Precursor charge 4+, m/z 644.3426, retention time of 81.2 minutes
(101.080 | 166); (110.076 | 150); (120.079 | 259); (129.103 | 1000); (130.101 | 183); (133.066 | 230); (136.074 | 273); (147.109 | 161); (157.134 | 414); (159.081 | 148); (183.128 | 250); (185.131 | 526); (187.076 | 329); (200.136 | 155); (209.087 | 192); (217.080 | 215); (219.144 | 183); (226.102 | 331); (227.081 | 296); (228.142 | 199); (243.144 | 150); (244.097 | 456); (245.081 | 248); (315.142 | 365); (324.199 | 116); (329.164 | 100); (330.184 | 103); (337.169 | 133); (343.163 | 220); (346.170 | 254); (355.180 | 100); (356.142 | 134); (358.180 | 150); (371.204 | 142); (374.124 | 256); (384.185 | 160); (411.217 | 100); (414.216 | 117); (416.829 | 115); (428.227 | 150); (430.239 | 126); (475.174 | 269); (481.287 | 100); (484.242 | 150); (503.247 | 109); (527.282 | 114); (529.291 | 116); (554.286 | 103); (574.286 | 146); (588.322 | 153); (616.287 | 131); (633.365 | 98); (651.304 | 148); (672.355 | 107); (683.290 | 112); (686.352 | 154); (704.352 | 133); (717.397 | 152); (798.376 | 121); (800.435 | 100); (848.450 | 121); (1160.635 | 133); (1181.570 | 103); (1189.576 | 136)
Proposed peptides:
- IADQVIALEDKFANLTDEELKAK 0.60
Measured neutral mass: 2573.341 Da
Peak labels:
120.08: immonium F
129.10: y1-H2O
157.13: a2
185.13: b2
411.22: y11+++
527.28: b5
672.36: b12++
1160.64: y10

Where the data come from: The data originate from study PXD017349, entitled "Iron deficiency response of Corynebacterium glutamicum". Sample origin: Corynebacterium glutamicum ATCC 13032. The proteins had been digested by trypsin. Measured on TripleTOF 6600.